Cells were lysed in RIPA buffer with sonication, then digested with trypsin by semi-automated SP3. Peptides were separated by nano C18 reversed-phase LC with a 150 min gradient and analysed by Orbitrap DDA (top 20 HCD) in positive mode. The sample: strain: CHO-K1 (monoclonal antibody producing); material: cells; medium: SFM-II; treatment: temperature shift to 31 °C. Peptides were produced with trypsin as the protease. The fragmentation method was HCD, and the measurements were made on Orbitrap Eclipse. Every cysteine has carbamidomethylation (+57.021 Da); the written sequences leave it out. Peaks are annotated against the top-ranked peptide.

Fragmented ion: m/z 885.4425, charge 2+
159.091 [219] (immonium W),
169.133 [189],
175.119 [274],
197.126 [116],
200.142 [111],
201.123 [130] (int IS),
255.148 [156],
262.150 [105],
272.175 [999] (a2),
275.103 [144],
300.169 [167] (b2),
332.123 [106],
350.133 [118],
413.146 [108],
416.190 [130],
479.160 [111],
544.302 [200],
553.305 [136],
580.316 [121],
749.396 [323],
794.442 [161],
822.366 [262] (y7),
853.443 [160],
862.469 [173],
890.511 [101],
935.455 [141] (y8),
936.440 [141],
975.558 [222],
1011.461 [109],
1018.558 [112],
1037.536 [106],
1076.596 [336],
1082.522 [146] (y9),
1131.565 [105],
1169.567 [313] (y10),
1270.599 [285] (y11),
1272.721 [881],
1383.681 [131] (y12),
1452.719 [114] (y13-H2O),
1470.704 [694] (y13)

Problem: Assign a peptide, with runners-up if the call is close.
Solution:
- WISLTSFINEATMEK (99%)

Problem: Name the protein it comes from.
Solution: Protein AAR2 homolog (Aar2, G3GXV6), residues 133 to 147.

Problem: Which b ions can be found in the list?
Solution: b2.

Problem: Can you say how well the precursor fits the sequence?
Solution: Since the calculated m/z is 885.4426, the error works out to -0.1 ppm.

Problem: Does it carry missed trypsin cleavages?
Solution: No missed sites.